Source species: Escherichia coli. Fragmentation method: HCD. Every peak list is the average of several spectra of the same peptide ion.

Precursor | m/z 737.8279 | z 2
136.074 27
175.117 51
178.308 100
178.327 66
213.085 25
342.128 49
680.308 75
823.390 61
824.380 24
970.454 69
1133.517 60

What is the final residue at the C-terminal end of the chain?
R (arginine).

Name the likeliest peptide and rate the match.
* DPEYFFKEEDR (0.99)

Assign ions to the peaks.
m/z 136.074: imm Y
m/z 175.117: y1
m/z 213.085: b2
m/z 342.128: b3
m/z 680.308: y10^2
m/z 823.390: y6
m/z 824.380: y6 M+1
m/z 970.454: y7
m/z 1133.517: y8

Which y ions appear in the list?
y1, y6, y7, y8 and y10.

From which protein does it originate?
Tyrosine--tRNA ligase (tyrS, P0AGJ9), residues 393 to 403.

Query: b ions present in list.
b2 and b3.

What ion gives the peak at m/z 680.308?
m/z: 680.308 | Ion: y10^2 | Description: the last 10 residues (PEYFFKEEDR), charge 2+